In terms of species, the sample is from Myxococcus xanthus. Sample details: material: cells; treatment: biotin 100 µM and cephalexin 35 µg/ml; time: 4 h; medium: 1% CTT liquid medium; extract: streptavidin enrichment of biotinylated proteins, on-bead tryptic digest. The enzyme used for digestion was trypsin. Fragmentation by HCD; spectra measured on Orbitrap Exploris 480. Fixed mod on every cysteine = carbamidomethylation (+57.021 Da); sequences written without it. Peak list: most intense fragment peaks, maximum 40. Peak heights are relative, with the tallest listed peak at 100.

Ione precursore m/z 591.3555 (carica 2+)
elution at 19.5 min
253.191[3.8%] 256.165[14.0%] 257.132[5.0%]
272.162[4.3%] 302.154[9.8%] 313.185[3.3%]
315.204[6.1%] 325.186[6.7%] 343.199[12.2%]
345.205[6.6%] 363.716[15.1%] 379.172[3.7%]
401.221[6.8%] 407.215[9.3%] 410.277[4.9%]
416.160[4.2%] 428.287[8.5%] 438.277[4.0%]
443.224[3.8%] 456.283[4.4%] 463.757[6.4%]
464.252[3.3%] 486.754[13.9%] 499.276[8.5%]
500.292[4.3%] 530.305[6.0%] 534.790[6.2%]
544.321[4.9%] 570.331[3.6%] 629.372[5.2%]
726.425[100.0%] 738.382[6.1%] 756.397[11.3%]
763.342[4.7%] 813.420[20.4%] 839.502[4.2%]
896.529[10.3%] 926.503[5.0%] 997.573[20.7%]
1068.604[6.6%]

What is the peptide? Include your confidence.
IATGLPVAQGVR
Conf.: 0.99

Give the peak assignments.
272.162: TGL internal; 315.204: a4; 325.186: b4-H2O; 343.199: b4; 363.716: y7 2+; 428.287: a5; 438.277: b5-H2O; 456.283: b5; 530.305: y5; 629.372: y6; 726.425: y7; 839.502: y8; 896.529: y9; 997.573: y10; 1068.604: y11

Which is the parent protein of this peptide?
OB-fold nucleic acid binding domain protein (MXAN_2808, Q1D8J8), residues 187 to 198.

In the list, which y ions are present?
y5, y6, y7, y8, y9, y10 and y11.

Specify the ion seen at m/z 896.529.
The peak at m/z 896.529 belongs to y9, i.e. the last 9 residues (GLPVAQGVR), charge 1+.

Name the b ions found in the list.
b4 and b5.